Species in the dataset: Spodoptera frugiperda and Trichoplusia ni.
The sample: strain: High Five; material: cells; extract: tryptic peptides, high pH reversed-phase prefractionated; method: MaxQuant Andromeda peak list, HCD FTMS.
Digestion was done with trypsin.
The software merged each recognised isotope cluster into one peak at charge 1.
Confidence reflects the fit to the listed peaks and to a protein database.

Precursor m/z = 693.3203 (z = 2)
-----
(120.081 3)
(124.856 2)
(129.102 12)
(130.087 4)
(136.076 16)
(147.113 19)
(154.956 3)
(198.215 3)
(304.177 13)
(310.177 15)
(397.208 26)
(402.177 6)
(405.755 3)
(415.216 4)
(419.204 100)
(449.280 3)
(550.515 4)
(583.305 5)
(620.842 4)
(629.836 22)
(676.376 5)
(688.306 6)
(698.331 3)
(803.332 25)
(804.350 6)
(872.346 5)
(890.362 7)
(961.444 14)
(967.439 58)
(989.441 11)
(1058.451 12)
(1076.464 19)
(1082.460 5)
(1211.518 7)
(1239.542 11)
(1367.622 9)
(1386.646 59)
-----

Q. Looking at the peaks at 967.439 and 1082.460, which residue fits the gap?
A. The gap amounts to 115.021; the matching residue is asparagine (N) with deamidation at residue mass 115.027.

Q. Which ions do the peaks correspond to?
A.
147.113 y1 +K
310.177 y2 +Y
397.208 y3 +S
583.305 y5 +SV
698.331 y6 +D
967.439 y9 +GPD
1082.460 y10 +N[+0.9840]
304.177 b2 +RF
419.204 b3 +N[+0.9840]
688.306 b6 +GPD
803.332 b7 +D
890.362 b8 +S
989.441 b9 +V
1076.464 b10 +S
1239.542 b11 +Y
129.102 y1-H2O
130.087 y1-NH3
1211.518 y11-H2O
872.346 b8-H2O
1058.451 b10-H2O
961.444 a9
120.081 imm(F)
136.076 imm(Y)

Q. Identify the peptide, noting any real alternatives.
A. RFN[+0.9840]GPDDSVSYK
Match probability: 0.98

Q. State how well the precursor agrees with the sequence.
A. The theoretical m/z is 693.3202, which gives an error of +0.1 ppm.